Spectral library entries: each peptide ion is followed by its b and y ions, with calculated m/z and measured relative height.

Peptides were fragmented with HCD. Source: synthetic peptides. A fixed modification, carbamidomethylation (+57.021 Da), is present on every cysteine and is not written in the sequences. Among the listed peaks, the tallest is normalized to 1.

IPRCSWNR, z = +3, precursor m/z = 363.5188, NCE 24
145.085  0.001 y2++
175.119  0.012 y1
211.144  0.001 b2
238.124  0.001 y3++
264.142  0.001 b4++
281.640  0.001 y4++
289.162  0.015 y2
307.658  0.001 b5++
361.656  0.001 y5++
439.706  0.033 y6++
475.241  0.008 y3
488.233  1.000 y7++
527.276  0.001 b4
562.273  0.004 y4
614.308  0.001 b5
722.304  0.009 y5

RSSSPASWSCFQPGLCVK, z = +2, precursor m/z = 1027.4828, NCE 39
147.113  0.521 y1
246.181  0.378 y2
406.212  0.743 y3
418.204  0.324 b4
519.296  0.230 y4
576.317  0.231 y5
586.294  0.280 b6
673.370  1.000 y6
859.406  0.258 b8
946.438  0.308 b9
1106.468  0.507 b10
1253.537  0.588 b11
1381.595  0.659 b12
1535.670  0.104 b14

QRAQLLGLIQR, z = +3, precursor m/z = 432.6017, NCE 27
175.119  0.046 y1
208.634  0.023 y3++
242.635  0.095 b4++
265.176  0.015 y4++
293.687  0.005 y5++
299.177  0.085 b5++
303.178  0.087 y2
350.229  0.016 y6++
355.719  0.009 b6++
356.204  0.013 b3
384.230  0.014 b7++
416.262  0.246 y3
440.772  0.003 b8++
484.263  0.307 b4
529.346  0.090 y4
584.370  0.004 y10++
586.367  1.000 y5
597.347  0.574 b5
699.451  0.145 y6
710.431  0.058 b6
767.452  0.105 b7
812.535  0.017 y7
880.536  0.025 b8

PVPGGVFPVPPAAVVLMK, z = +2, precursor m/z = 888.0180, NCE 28
147.113  0.046 y1
197.128  0.099 b2
278.153  0.032 y2
351.203  0.018 b4
391.237  0.036 y3
408.224  0.037 b5
463.281  0.030 y9++
490.306  0.033 y4
507.293  0.155 b6
634.875  0.061 y12++
654.361  0.372 b7
789.957  1.000 y16++
828.501  0.029 y8
839.492  0.043 y17++
925.554  0.408 y9
1121.675  0.668 y11
1268.744  0.252 y12
1578.908  0.045 y16

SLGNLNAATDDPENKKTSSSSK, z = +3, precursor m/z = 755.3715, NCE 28
147.113  0.100 y1
201.123  0.292 b2
258.145  0.140 b3
372.188  0.191 b4
485.272  0.116 b5
596.812  0.403 y11++
654.326  0.135 y12++
670.352  0.061 b7
711.839  0.086 y13++
762.363  0.273 y14++
797.881  0.458 y15++
833.400  0.490 y16++
890.421  1.000 y17++
946.963  0.360 y18++
1003.985  0.230 y19++
1032.496  0.911 y20++
1192.617  0.136 y11

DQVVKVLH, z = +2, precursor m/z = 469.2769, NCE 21
156.077  0.722 y1
244.093  1.000 b2
269.161  0.114 y2
343.161  0.504 b3
347.734  0.154 y6++
368.229  0.117 y3
411.763  0.435 y7++
442.230  0.150 b4
496.324  0.291 y4
595.393  0.729 y5
669.393  0.136 b6
694.461  0.865 y6
782.477  0.503 b7

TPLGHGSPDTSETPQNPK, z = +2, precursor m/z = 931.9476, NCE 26
199.108  0.034 b2
244.166  0.728 y2
358.208  0.239 y3
369.213  0.043 b4
506.272  0.438 b5
563.294  0.314 b6
583.320  0.758 y5
650.326  1.000 b7
684.367  0.449 y6
747.845  0.653 y14++
776.355  0.807 y15++
810.368  0.266 b16++
813.410  0.047 y7
832.897  0.558 y16++
862.405  0.366 b9
881.424  0.282 y17++
900.442  0.111 y8
1001.490  0.441 y9
1050.485  0.052 b11
1179.528  0.251 b12
1213.570  0.866 y11
1280.575  0.431 b13
1300.602  0.250 y12
1357.623  0.597 y13
1494.682  0.038 y14
1505.687  0.056 b15
1619.730  0.219 b16

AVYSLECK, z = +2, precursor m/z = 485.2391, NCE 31
147.113  0.031 y1
171.113  0.331 b2
275.139  0.003 y4++
307.143  0.529 y2
318.655  0.003 y5++
334.176  0.019 b3
400.186  0.050 y6++
436.186  0.173 y3
549.270  0.272 y4
636.302  0.607 y5
799.365  1.000 y6
898.434  0.029 y7

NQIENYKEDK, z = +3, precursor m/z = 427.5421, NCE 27
147.113  0.109 y1
243.109  0.181 b2
260.142  0.031 y4++
262.140  0.197 y2
341.674  0.074 y5++
356.193  0.018 b3
391.182  0.130 y3
398.695  0.184 y6++
463.217  1.000 y7++
485.235  0.007 b4
519.277  0.091 y4
519.759  0.713 y8++
567.757  0.008 b9++
583.788  0.030 y9++
599.278  0.004 b5
682.341  0.071 y5
796.384  0.149 y6
925.426  0.094 y7
1038.510  0.003 y8

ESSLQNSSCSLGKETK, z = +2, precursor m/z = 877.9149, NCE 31
147.113  0.149 y1
217.082  0.031 b2
248.160  0.559 y2
304.114  0.365 b3
377.203  0.305 y3
417.198  0.153 b4
505.298  0.138 y4
545.257  0.138 b5
548.769  0.031 y10++
562.320  0.659 y5
605.790  0.069 y11++
659.299  0.075 b6
669.820  0.258 y12++
675.404  0.170 y6
726.362  0.366 y13++
746.332  0.030 b7
762.436  0.263 y7
769.878  0.396 y14++
813.394  0.177 y15++
922.466  0.213 y8
1009.498  0.479 y9
1096.530  0.563 y10
1210.573  1.000 y11
1338.632  0.390 y12
1507.669  0.125 b14

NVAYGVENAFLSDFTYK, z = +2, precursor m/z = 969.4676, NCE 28
147.113  0.126 y1
214.119  1.000 b2
285.156  0.940 b3
411.224  0.112 y3
448.219  0.187 b4
558.292  0.158 y4
604.309  0.110 b6
673.319  0.136 y5
760.351  0.372 y6
873.435  0.394 y7
1020.504  0.390 y8
1091.541  0.189 y9
1205.584  0.357 y10
1334.626  0.515 y11
1490.716  0.599 y13
1653.780  0.296 y14
1724.817  0.129 y15